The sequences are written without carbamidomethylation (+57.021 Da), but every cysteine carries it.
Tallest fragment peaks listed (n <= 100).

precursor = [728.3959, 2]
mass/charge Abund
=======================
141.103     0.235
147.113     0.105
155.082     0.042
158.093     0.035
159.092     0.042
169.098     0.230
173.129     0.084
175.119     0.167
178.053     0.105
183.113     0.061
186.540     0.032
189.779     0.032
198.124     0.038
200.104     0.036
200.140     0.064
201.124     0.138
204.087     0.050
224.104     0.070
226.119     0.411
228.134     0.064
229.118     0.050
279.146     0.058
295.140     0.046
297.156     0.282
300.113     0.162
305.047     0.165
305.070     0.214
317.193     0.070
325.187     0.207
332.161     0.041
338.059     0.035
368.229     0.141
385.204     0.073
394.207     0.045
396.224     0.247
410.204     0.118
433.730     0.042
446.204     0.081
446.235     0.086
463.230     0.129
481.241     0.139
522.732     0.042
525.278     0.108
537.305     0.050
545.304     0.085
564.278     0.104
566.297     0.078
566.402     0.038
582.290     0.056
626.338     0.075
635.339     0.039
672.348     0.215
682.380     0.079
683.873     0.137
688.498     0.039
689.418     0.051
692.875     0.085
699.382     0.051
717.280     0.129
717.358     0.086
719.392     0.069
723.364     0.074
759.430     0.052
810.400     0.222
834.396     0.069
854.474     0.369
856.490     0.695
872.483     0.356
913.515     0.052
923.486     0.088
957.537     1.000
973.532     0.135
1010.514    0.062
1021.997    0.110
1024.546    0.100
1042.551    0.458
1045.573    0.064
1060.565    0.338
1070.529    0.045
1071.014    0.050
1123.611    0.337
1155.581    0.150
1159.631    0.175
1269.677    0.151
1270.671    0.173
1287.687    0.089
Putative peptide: APQVSTP[Oxidation]TLVEAAR
Confidence: possible, 60%
Not ruled out: none close
Precursor neutral mass: 1454.777 Da
Fragment ions: 175.12 (y1); 317.19 (y3); 446.24 (y4); 545.30 (y5); 759.43 (y7); 872.48 (y8); 973.53 (y9); 1060.57 (y10); 1159.63 (y11); 1287.69 (y12); 692.88 (y13^2); 169.10 (b2); 297.16 (b3); 396.22 (b4); 158.09 (y1-NH3); 854.47 (y8-H2O); 1042.55 (y10-H2O); 1269.68 (y12-H2O); 1270.67 (y12-NH3); 635.34 (y12-H2O^2); 683.87 (y13-H2O^2); 279.15 (b3-H2O); 566.30 (b6-H2O); 141.10 (a2); 368.23 (a4); 719.39 (prec-H2O^2); 325.19 (internal PQV)

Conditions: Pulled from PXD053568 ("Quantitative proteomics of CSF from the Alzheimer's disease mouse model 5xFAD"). Material from Mus musculus was analysed. Sample conditions: material: cerebrospinal fluid. For digestion, trypsin was used. The peptide ions were fragmented by HCD; the mass spectrometer was Q Exactive HF.